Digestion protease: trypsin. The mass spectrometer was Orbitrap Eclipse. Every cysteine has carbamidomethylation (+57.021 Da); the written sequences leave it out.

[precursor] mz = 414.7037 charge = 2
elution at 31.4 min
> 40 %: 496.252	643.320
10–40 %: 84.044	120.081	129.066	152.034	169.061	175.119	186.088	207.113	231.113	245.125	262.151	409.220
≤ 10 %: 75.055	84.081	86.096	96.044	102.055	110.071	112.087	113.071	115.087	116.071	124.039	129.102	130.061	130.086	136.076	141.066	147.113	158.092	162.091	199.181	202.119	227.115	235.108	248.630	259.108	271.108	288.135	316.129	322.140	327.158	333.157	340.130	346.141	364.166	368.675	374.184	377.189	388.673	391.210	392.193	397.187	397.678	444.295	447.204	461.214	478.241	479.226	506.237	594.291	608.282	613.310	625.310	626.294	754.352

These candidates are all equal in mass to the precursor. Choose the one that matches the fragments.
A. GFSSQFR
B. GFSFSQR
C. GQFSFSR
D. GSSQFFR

GQFSFSR, choice C. The b and y ion matches total 1 for A, 1 for B, 8 for C and 1 for D.

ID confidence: 99%
Fragment assignments: 84.044 is Imm-Q-NH3, 112.087 is Imm-R-NH3, 120.081 is Imm-F, 158.092 is a_2, 169.061 is b_2-NH3, 175.119 is y_1, 186.088 is b_2, 207.113 is internal-FS-CO, 235.108 is internal-FS, 245.125 is y_2-NH3, 248.630 is y_4(2+), 262.151 is y_2, 316.129 is b_3-NH3, 322.140 is internal-SFS, 333.157 is b_3, 377.189 is y_6-H2O(2+), 391.210 is y_3-H2O, 392.193 is y_3-NH3, 409.220 is y_3, 478.241 is y_4-H2O, 479.226 is y_4-NH3, 496.252 is y_4, 625.310 is y_5-H2O, 626.294 is y_5-NH3, 643.320 is y_5, 754.352 is y_6-NH3